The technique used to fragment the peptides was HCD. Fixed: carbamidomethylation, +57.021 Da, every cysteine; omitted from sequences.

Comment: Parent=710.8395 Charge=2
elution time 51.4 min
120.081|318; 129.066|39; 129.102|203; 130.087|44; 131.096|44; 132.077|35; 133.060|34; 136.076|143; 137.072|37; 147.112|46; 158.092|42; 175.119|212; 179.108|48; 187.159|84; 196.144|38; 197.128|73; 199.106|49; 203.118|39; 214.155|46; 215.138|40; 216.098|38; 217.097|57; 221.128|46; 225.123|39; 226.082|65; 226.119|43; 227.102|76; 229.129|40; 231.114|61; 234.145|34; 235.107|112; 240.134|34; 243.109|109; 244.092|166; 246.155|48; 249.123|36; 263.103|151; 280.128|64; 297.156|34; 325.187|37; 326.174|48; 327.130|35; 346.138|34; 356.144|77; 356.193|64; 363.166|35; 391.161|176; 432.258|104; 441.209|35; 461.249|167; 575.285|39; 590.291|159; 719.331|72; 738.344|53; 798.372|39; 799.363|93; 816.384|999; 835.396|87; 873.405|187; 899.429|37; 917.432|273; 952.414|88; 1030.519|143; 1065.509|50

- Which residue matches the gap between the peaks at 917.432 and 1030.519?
  Taking the difference yields 113.087, in agreement with leucine or isoleucine (L/I), residue mass 113.084.

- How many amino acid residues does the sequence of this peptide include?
  It has 12 residues.

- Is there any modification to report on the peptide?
  None to report.

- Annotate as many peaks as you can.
  imm. F (120.081), y(1)-17 (158.092), y(1) (175.119), int LT-18 (197.128), int TP (199.106), int LT (215.138), int SQ (216.098), int PE (227.102), y(2)-17 (229.129), a(2) (235.107), int DQ (244.092), y(2) (246.155), b(2) (263.103), int PEE (356.144), a(3) (363.166), b(3) (391.161), y(4) (461.249), y(5) (590.291), y(6) (719.331), y(7)-18 (798.372), y(7)-17 (799.363), y(7) (816.384), y(8)-18 (899.429), y(8) (917.432), y(9) (1030.519)

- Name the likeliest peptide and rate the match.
  FDQLTPEESQAR
Certainty: 0.99